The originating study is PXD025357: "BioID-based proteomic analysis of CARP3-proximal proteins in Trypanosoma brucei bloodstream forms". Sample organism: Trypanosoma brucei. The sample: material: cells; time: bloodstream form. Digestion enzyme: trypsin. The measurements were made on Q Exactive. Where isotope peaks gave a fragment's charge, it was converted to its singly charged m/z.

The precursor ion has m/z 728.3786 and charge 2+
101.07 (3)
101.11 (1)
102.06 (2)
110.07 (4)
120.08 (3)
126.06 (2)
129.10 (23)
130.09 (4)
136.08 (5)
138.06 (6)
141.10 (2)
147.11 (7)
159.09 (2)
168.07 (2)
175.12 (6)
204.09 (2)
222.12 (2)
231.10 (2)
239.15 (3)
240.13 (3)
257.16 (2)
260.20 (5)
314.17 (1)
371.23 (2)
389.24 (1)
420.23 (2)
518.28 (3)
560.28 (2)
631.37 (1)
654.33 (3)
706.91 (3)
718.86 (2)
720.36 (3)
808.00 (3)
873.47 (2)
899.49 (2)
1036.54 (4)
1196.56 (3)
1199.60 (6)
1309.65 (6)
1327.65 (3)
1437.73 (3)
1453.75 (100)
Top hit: KQYYNQIQ[Deamidated]ELK
ID confidence: near certain
Also possible: none close
PTMs: deamidation on Q8
Precursor mass error: +1.4 ppm
Bond coverage: 9 of 10
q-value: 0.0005
From protein: Kinesin-like protein (Tb10.61.1750, Q388B7)
Location: 477-487
Organism: Trypanosoma brucei
Order taken from the database: N5-Q6
Peak assignments: 101.07 = immonium Q, 101.11 = a1, 102.06 = immonium E, 129.10 = y1-H2O, 130.09 = y1-NH3, 136.08 = immonium Y, 147.11 = y1, 239.15 = b2-H2O, 240.13 = b2-NH3, 257.16 = b2, 260.20 = y2, 371.23 = y3-H2O, 389.24 = y3, 420.23 = b3, 518.28 = y4, 631.37 = y5, 873.47 = y7, 1036.54 = y8, 1196.56 = b9, 1199.60 = y9, 1309.65 = b10, 1327.65 = y10